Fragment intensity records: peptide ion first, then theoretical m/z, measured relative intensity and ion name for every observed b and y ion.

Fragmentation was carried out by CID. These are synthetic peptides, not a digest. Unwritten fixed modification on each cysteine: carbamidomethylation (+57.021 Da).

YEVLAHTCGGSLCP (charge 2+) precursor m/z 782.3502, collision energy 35
1448.630	840 (b13),
1400.630	3 (y13),
1288.599	2522 (b12),
1271.587	179 (y12),
1175.515	415 (b11),
1172.519	251 (y11),
1088.483	368 (b10),
1059.435	250 (y10),
1031.462	225 (b9),
988.398	261 (y9),
974.440	416 (b8),
851.339	161 (y8),
814.409	115 (b7),
750.291	77 (y7),
724.818	10000 (b13++),
713.362	218 (b6),
700.818	12 (y13++),
644.803	431 (b12++),
636.297	137 (y12++),
590.260	122 (y6),
588.261	66 (b11++),
586.763	30 (y11++),
576.303	110 (b5),
533.239	65 (y5),
530.221	8 (y10++),
505.266	40 (b4),
476.217	51 (y4),
392.182	144 (b3),
389.185	62 (y3),
293.113	137 (b2),
276.101	560 (y2)

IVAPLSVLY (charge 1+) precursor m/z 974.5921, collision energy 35
861.508	69 (y8),
793.518	9448 (b8),
762.440	4099 (y7),
691.403	10000 (y6),
680.434	8149 (b7),
594.350	21 (y5),
581.366	1979 (b6),
494.334	1670 (b5),
481.266	116 (y4),
394.234	36 (y3),
381.250	1381 (b4),
295.165	45 (y2),
284.197	37 (b3)

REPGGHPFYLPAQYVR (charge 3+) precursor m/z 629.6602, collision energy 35
1450.723	9 (b13),
1253.668	238 (y10),
1156.615	403 (y9),
1154.574	397 (b10),
1041.490	145 (b9),
1009.547	3035 (y8),
878.427	118 (b8),
865.936	89 (y15++),
856.931	520 (b15++),
846.483	2216 (y7),
807.397	299 (b14++),
752.888	126 (y13++),
733.399	10000 (y6),
731.358	930 (b7),
724.378	69 (y12++),
695.867	584 (y11++),
661.836	140 (b12++),
636.346	598 (y5),
634.306	1200 (b6),
626.317	9 (b11++),
578.811	781 (y9++),
577.791	5586 (b10++),
565.309	501 (y4),
521.249	7192 (b9++),
505.277	98 (y8++),
497.247	735 (b5),
440.225	3000 (b4),
439.717	3000 (b8++),
437.251	217 (y3),
423.745	127 (y7++),
383.204	66 (b3),
367.203	681 (y6++),
366.183	503 (b7++),
317.656	656 (b6++),
286.151	244 (b2),
283.158	43 (y4++),
274.187	82 (y2),
249.127	47 (b5++),
219.129	19 (y3++)

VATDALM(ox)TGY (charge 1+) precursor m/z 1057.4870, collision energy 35
958.419	323 (y9),
887.382	4036 (y8),
876.413	10000 (b9),
819.392	4207 (b8),
786.334	680 (y7),
718.344	7715 (b7),
671.307	1298 (y6),
600.270	2202 (y5),
571.309	3306 (b6),
487.186	3765 (y4),
458.225	462 (b5),
387.187	236 (b4),
340.150	249 (y3)

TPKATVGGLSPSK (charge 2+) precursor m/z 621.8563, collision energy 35
1096.600	185 (b12),
1044.605	605 (y11),
1009.568	43 (b11),
916.510	2333 (y10),
912.515	1102 (b10),
845.473	1892 (y9),
825.483	591 (b9),
744.425	796 (y8),
712.399	108 (b8),
655.377	266 (b7),
645.357	1747 (y7),
598.356	807 (b6),
588.335	484 (y6),
571.332	1134 (y12++),
548.803	153 (b12++),
531.314	170 (y5),
522.806	10000 (y11++),
505.287	184 (b11++),
499.287	470 (b5),
423.240	34 (y9++),
418.230	833 (y4),
413.245	31 (b9++),
398.240	721 (b4),
331.198	1252 (y3),
328.192	142 (b7++),
327.203	379 (b3),
323.182	96 (y7++),
294.671	23 (y6++),
234.145	119 (y2),
199.108	193 (b2)

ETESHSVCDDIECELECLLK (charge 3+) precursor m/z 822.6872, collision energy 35
1933.743	6 (b16),
1691.616	20 (b14),
1562.573	36 (b13),
1536.692	25 (y12),
1421.665	80 (y11),
1402.543	661 (b12),
1306.638	48 (y10),
1273.500	1220 (b11),
1193.554	2472 (y9),
1169.006	76 (y19++),
1160.474	10000 (b19++),
1118.482	243 (y18++),
1103.932	3464 (b18++),
1064.511	2769 (y8),
1053.961	143 (y17++),
1047.390	1362 (b17++),
1045.389	367 (b9),
1010.445	106 (y16++),
941.915	185 (y15++),
930.362	487 (b8),
904.481	2395 (y7),
902.854	2578 (b15++),
898.399	152 (y14++),
848.865	396 (y13++),
846.312	1332 (b14++),
781.790	1362 (b13++),
775.438	2832 (y6),
770.332	722 (b7),
768.850	323 (y12++),
711.336	169 (y11++),
701.775	2051 (b12++),
671.263	260 (b6),
662.354	4451 (y5),
653.823	290 (y10++),
637.254	784 (b11++),
597.281	807 (y9++),
584.231	143 (b5),
580.712	1009 (b10++),
533.312	5029 (y4),
532.759	706 (y8++),
523.198	191 (b9++),
465.685	169 (b8++),
447.172	24 (b4),
373.281	612 (y3),
360.140	57 (b3),
336.135	7 (b6++),
267.159	7 (y4++),
260.197	623 (y2)